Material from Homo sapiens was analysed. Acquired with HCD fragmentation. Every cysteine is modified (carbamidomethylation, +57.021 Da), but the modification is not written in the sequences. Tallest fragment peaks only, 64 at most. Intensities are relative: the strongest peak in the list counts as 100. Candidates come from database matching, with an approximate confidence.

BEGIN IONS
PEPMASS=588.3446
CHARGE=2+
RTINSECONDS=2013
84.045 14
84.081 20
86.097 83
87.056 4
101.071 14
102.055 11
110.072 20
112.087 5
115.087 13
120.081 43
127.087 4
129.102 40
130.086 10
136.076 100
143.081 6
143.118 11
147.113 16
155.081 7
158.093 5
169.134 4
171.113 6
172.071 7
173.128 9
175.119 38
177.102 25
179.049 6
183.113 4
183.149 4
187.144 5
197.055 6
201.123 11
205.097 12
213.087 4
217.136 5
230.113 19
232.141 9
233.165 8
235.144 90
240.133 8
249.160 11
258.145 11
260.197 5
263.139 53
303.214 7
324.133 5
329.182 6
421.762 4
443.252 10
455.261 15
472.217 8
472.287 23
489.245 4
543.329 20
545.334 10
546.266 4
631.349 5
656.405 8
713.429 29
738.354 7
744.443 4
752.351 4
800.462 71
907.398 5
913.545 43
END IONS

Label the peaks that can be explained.
175.119: y1 +R
472.287: y4 +PSI
543.329: y5 +A
656.405: y6 +L
713.429: y7 +G
800.462: y8 +S
913.545: y9 +L
263.139: b2 +VY
158.093: y1-NH3
455.261: y4-NH3
235.144: a2
143.118: int. GL-CO
171.113: int. GL
173.128: int. LS-CO
183.113: int. LS-H2O
201.123: int. LS
240.133: int. LSG-H2O
258.145: int. LSG
329.182: int. SGLA
86.097: Imm-L/I
112.087: Imm-R-NH3
136.076: Imm-Y

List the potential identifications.
VYLSGLAPSIR, probability 99%

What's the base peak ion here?
What appears at m/z 136.076 is Imm-Y, namely the immonium ion of tyrosine.

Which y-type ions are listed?
y1, y4, y5, y6, y7, y8 and y9.

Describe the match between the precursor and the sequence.
A theoretical m/z of 588.3428 puts the error at +3.1 ppm.

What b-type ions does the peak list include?
b2.